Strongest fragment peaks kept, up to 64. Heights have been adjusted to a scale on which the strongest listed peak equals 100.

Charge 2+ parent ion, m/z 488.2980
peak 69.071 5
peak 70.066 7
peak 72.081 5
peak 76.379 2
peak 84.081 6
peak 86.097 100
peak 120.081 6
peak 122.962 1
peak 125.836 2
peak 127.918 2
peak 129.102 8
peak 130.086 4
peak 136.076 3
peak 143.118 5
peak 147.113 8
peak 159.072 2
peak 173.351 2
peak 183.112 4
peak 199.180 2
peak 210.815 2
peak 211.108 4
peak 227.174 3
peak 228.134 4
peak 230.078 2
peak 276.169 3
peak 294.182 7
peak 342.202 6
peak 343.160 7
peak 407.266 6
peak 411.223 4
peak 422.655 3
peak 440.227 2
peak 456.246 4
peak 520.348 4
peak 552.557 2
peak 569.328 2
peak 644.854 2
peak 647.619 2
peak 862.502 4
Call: LEVVQLFK
Est. probability: 0.98
Modifications: none; Chemical formula: C47H78N10O12; Theoretical neutral mass: 974.5801 Da; Backbone bonds with an ion: 5 of 7; Stretches of unproven order: E2-V3, V4-Q5
What each peak is:
- 147.11: y1 +K
- 294.18: y2 +F
- 407.27: y3 +L
- 862.50: y7
- 342.20: b3 +LEV
- 569.33: b5 +VQ
- 129.10: y1-18
- 130.09: y1-17
- 276.17: y2-18
- 228.13: int VQ
- 456.25: int EVVQ
- 72.08: V immonium
- 84.08: K-17 immonium
- 86.10: L/I immonium
- 120.08: F immonium

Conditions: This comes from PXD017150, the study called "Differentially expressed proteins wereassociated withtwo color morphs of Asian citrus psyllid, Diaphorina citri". The analysed material came from Diaphorina citri. The protease here was trypsin. These spectra were measured on Q Exactive.